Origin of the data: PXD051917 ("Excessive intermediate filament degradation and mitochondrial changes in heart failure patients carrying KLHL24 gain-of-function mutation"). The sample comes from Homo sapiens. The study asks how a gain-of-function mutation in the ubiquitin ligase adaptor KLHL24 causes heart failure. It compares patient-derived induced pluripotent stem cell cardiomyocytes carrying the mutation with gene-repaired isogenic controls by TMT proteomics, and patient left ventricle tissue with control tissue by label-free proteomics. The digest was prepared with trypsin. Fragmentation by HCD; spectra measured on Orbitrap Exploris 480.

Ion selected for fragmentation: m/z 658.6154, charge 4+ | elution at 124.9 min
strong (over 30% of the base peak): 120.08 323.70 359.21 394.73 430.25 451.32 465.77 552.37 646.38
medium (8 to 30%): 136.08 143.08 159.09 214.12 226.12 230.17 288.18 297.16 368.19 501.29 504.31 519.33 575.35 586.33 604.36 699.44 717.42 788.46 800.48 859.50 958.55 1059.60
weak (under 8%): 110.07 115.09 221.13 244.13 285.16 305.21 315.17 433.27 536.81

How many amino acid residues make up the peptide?
Number of residues: 22.

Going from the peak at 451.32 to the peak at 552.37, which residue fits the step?
The gap amounts to 101.05; the matching residue is threonine (T) at residue mass 101.05.

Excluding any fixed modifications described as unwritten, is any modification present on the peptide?
Yes. To report: a TMTpro tag on the N-terminus and a TMTpro tag on K22.

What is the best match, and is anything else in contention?
(+304.21)-QAAAAAAAAAATAAWTGTTFTK(+304.21)
Reliability: secure, 99%
Runners-up: none found

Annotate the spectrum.
  451.32 y1+
  552.37 y2+
  699.44 y3+
  800.48 y4+
  958.55 y6+
  1059.60 y7+
  433.27 b1+
  504.31 b2+
  575.35 b3+
  646.38 b4+
  717.42 b5+
  788.46 b6+
  859.50 b7+
  214.12 int AAA
  226.12 int AAT-H2O
  244.13 int AAT
  285.16 int AAAA
  315.17 int AAAT
  120.08 F immonium
  159.09 W immonium
  305.21 cleaved tag

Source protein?
Zinc finger RNA-binding protein (ZFR, Q96KR1), residues 289 to 310.

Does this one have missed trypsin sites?
None were missed.

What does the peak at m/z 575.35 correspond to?
Assignment for m/z 575.35: b3+, i.e. the first 3 residues (QAA), charge 1+.

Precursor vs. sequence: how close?
Theoretical m/z = 658.6151, thus error = +0.4 ppm.